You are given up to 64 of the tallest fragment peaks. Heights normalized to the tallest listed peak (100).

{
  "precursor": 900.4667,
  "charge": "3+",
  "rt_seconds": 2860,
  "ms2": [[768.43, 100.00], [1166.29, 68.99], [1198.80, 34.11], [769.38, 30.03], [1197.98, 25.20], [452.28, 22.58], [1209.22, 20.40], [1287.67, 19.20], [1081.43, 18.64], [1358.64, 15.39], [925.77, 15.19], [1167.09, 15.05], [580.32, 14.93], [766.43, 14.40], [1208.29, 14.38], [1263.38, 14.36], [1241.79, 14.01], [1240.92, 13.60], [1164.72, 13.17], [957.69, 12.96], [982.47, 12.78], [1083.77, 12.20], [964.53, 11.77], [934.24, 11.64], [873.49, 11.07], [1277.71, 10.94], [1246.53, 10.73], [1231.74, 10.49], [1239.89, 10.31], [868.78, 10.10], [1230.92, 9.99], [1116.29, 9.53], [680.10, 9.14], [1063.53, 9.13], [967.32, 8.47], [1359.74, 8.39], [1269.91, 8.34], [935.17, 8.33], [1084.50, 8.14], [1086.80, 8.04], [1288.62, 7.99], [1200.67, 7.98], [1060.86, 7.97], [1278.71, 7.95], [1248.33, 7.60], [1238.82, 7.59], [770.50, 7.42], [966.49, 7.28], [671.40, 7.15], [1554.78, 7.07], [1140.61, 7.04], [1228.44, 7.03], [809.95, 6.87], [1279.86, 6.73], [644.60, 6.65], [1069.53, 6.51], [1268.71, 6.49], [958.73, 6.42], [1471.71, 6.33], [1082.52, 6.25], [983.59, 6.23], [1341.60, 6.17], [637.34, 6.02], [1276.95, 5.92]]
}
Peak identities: 768.43 (y6), 1200.67 (y7 +K[iTRAQ8plex]), 1287.67 (y8 +S), 1358.64 (y9 +A), 680.10 (y9²⁺), 1471.71 (y10 +I), 809.95 (y11²⁺ +M[Oxidation]), 967.32 (y14²⁺ +DTV), 452.28 (b1 +[iTRAQ8plex]-F), 580.32 (b2 +Q), 637.34 (b3 +G), 766.43 (b4 +E), 982.47 (b6 +DT), 1081.43 (b7 +V), 1228.44 (b8 +M[Oxidation]), 1341.60 (b9 +I), 966.49 (b12²⁺ +ASK[iTRAQ8plex]), 1263.38 (b17²⁺), 964.53 (b6-H2O), 1063.53 (b7-H2O), 957.69 (b12-H2O²⁺), 769.38 (y6 isotope), 983.59 (b6 isotope), 1082.52 (b7 isotope), 1288.62 (y8 isotope), 1359.74 (y9 isotope)
Sequence: [iTRAQ8plex]-FQGEDTVM[Oxidation]IASK[iTRAQ8plex]PYAFDR, high, 99%
Mods: an iTRAQ 8-plex tag on the N-terminus, oxidation on M8 and an iTRAQ 8-plex tag on K12; Elemental formula: C107[13C]14H187N29[15N]2O36S; Mass error: -3.8 ppm; Matched intensity: 45%; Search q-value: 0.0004; Protein match: Kinesin-1 heavy chain (Kif5b, Q2PQA9); Protein positions: 33-50

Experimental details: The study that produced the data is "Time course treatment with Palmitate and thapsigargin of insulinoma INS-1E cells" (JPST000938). Source organism: Rattus rattus. Peptides were produced with trypsin as the protease. Peptides were fragmented with CID and the spectra were recorded on LTQ Orbitrap Velos. The fragment scans are low resolution (about ±0.5 m/z).